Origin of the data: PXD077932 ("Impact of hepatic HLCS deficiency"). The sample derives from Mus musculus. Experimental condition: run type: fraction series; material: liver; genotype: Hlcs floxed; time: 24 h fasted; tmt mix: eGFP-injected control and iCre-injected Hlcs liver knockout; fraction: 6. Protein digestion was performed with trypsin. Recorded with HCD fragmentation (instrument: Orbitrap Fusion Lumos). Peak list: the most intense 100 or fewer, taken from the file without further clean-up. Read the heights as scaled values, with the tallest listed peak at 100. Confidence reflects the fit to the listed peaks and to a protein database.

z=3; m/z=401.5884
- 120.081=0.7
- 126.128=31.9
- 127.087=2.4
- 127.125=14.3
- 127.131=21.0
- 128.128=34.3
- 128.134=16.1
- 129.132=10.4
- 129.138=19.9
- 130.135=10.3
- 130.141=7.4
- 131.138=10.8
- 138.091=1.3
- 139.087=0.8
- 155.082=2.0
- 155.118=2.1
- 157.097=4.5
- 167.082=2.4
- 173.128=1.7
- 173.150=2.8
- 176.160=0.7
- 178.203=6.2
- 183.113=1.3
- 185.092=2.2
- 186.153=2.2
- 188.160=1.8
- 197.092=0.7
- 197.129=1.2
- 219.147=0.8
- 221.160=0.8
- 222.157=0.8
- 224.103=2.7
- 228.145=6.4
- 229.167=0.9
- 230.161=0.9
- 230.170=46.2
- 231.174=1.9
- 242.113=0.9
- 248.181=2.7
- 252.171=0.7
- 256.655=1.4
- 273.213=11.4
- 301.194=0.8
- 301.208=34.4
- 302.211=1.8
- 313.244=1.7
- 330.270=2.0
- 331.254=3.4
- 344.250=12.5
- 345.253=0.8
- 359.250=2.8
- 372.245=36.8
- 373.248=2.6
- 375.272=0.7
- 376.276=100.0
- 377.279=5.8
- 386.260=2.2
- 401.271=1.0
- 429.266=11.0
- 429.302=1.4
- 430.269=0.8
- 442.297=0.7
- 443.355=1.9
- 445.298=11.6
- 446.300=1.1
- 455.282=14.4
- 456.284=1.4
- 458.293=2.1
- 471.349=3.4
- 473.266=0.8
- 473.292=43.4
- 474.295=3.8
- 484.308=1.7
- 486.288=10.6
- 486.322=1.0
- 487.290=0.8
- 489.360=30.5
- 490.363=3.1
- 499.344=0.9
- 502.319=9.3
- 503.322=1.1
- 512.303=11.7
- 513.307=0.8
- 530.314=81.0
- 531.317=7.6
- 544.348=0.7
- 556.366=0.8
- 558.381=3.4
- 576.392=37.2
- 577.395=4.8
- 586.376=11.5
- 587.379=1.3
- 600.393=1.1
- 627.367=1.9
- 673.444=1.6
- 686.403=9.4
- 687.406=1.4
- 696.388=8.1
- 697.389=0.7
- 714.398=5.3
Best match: [+229.1629]-AATGPSIK[+229.1629] (secure)
Mods: a TMT 6/10/11-plex tag on the N-terminus and a TMT 6/10/11-plex tag on K8 | Calculated mass: 1201.7436 Da | Bond coverage: 7 of 7 | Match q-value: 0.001 | Precursor neutral mass: 1201.743 Da | Order not shown by the fragments: none
Assigned peaks: [(376.276, "y1"), (530.314, "b4"), (230.170, "whole tag"), (473.292, "b3"), (576.392, "y3"), (372.245, "b2"), (301.208, "b1"), (128.128, "reporter"), (126.128, "reporter"), (489.360, "y2"), (127.131, "reporter"), (129.138, "reporter"), (128.134, "reporter"), (455.282, "b3-18"), (127.125, "reporter"), (344.250, "a2"), (512.303, "b4-18"), (445.298, "a3"), (273.213, "a1"), (131.138, "reporter"), (129.132, "reporter"), (130.135, "reporter"), (686.403, "a6"), (502.319, "a4"), (696.388, "b6-18"), (531.317, "b4 13C"), (130.141, "reporter"), (377.279, "y1 13C"), (714.398, "b6"), (577.395, "y3 13C"), (157.097, "int(PS-28)"), (474.295, "b3 13C"), (471.349, "y2-18"), (558.381, "y3-18"), (490.363, "y2 13C"), (359.250, "y1-17"), (224.103, "int(GPS-18)"), (373.248, "b2 13C"), (127.087, "int(GP-28)"), (167.082, "int(PS-18)"), (185.092, "int(PS)"), (155.082, "int(GP)"), (231.174, "whole tag 13C"), (627.367, "b5"), (302.211, "b1 13C"), (673.444, "y4"), (456.284, "b3-18 13C"), (687.406, "a6 13C"), (503.322, "a4 13C"), (446.300, "a3 13C"), (242.113, "int(GPS)"), (345.253, "a2 13C"), (513.307, "b4-18 13C"), (697.389, "b6-18 13C")]